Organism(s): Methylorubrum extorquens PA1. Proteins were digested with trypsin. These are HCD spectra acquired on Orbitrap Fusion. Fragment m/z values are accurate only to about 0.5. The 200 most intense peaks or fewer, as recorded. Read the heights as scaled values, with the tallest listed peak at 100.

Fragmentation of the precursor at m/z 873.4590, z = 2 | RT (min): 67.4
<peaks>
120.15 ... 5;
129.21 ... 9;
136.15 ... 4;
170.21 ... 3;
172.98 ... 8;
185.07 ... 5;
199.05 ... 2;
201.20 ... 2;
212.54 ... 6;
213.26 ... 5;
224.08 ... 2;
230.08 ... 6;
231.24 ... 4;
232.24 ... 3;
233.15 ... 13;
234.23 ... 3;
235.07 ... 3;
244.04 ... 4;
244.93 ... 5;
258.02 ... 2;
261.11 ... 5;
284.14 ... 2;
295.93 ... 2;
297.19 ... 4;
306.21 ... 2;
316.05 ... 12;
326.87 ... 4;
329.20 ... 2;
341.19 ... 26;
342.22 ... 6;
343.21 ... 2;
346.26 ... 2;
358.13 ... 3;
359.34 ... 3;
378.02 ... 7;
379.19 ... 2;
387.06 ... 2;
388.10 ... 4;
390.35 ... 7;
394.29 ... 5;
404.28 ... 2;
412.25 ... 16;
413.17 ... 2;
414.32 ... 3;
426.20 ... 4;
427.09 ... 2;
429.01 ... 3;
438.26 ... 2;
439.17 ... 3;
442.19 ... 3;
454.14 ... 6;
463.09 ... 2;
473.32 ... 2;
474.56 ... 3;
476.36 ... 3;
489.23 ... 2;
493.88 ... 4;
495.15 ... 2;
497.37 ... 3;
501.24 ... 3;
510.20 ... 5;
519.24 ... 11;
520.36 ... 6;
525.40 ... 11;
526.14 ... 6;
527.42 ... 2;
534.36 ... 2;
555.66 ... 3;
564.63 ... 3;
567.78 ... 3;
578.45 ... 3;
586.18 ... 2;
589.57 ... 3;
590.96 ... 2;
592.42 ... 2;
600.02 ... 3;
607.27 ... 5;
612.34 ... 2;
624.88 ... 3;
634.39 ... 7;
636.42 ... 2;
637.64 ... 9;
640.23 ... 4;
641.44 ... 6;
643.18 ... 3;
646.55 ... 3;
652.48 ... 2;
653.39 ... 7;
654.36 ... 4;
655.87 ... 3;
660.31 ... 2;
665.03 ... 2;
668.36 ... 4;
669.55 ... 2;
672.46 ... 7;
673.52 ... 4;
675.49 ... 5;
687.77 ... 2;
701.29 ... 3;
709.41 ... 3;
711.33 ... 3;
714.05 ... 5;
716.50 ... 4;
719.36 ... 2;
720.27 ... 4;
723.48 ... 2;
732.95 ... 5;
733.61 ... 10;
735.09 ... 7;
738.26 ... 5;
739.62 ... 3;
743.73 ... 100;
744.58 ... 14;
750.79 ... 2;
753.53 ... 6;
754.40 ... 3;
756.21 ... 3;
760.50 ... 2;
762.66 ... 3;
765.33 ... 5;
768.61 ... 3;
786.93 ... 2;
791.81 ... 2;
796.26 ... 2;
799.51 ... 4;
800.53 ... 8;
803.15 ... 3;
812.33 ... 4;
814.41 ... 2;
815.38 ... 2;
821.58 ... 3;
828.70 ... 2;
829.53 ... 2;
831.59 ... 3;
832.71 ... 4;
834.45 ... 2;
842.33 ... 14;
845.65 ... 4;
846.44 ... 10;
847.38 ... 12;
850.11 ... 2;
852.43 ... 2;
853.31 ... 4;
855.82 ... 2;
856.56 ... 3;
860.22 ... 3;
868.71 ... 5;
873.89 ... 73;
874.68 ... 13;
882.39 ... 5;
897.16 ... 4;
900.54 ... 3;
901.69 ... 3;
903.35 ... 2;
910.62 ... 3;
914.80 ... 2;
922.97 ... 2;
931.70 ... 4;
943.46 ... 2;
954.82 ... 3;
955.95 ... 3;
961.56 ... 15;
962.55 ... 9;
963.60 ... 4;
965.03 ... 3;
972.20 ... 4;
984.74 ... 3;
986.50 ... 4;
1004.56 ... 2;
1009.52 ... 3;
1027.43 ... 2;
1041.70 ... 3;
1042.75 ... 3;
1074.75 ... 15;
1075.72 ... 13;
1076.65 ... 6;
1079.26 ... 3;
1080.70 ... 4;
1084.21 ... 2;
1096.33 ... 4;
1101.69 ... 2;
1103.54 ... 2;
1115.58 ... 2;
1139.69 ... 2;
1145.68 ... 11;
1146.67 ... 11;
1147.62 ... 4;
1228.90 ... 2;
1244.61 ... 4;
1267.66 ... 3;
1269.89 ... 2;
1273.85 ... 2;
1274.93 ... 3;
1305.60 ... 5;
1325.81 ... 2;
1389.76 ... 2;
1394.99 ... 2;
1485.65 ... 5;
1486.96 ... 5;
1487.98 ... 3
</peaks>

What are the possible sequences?
FLPDKAIDLVDEAGSR - 0.99

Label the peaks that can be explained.
390.35 (y4+), 519.24 (y5+), 634.39 (y6+), 733.61 (y7+), 846.44 (y8+), 961.56 (y9+), 1074.75 (y10+), 1145.68 (y11+), 637.64 (y12++), 743.73 (y14++), 473.32 (b4+), 672.46 (b6+), 900.54 (b8+), 768.61 (b7-NH3+), 233.15 (a2+), 673.52 (b6+ iso1), 962.55 (y9+ iso1), 1075.72 (y10+ iso1)

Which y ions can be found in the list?
y4, y5, y6, y7, y8, y9, y10, y11, y12 and y14.